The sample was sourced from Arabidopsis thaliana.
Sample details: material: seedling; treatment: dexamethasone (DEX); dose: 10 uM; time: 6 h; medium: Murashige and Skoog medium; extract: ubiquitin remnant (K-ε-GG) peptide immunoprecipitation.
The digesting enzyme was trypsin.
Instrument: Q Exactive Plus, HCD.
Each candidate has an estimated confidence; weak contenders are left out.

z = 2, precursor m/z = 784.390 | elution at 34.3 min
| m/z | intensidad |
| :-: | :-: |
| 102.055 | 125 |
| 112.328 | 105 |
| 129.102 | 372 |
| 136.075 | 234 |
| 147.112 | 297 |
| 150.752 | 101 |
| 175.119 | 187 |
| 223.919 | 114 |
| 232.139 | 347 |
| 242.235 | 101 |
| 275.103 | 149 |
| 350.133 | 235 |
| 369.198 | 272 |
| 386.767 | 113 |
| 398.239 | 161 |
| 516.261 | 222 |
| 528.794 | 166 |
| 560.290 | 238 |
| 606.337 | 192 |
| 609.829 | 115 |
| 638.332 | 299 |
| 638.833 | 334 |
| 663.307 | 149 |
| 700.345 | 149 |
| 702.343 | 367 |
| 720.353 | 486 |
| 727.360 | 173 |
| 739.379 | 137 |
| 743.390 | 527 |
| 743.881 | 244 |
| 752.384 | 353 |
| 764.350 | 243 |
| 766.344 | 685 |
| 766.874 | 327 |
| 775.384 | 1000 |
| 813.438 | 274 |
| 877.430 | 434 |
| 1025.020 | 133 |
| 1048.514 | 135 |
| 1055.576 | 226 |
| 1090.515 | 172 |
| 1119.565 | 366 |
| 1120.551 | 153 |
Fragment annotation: 102.055 [a1], 136.075 [immonium Y], 175.119 [y1], 232.139 [y2], 275.103 [b2-H2O], 350.133 [b3], 369.198 [y3], 516.261 [y4], 560.290 [y8²⁺], 606.337 [y10-CH4SO²⁺], 609.829 [y9²⁺], 638.332 [y10²⁺], 638.833 [y10²⁺ iso1], 663.307 [y5], 700.345 [y6-CH4SO], 752.384 [precursor-CH4SO²⁺], 764.350 [y6], 775.384 [precursor-H2O²⁺], 813.438 [y7-CH4SO], 877.430 [y7], 1055.576 [y8-CH4SO], 1119.565 [y8]
Sequence: EYGVK[+114.0429]LTM[+15.9949]FHGR
Match probability: 99%
Alternatives: none
Modified residues: a diglycine remnant of ubiquitin on K5 and oxidation on M8; Chemical formula: C69H106N20O20S; Order taken from the database: E1-Y2